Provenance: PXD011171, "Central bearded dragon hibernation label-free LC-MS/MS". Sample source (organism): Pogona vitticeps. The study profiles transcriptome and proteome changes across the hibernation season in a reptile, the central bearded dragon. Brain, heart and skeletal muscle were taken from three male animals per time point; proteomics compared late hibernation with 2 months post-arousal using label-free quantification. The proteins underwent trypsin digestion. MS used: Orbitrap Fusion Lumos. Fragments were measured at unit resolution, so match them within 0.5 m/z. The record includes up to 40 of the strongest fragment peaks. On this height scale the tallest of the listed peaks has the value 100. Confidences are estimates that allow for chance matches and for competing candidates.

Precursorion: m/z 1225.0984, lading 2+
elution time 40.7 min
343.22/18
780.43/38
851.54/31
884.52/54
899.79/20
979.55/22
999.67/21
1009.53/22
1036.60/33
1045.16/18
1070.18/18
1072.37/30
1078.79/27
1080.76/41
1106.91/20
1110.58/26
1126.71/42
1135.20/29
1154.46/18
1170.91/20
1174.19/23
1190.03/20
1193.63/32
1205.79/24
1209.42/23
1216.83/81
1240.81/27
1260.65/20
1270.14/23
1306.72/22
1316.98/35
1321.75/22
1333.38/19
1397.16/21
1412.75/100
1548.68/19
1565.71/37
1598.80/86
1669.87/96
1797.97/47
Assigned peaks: [(1412.75, "y14+"), (1669.87, "y16+"), (1598.80, "y15+"), (884.52, "y9+"), (1797.97, "y17+"), (1080.76, "y20++"), (780.43, "b7+"), (1565.71, "b14+"), (851.54, "b8+"), (1110.58, "y11-NH3+"), (1009.53, "a9+"), (999.67, "y10+"), (899.79, "y17++"), (1548.68, "b14-NH3+"), (1045.16, "y19++ or b20-H2O++"), (343.22, "y3+")]
Candidate: SSDAYKKAWGNNQDGVVASQPAR (90%)
Modifications: none; Monoisotopic mass: 2448.1782 Da; Error: +1.7 ppm; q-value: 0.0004; Species: Pogona vitticeps; Measured neutral mass: 2448.182 Da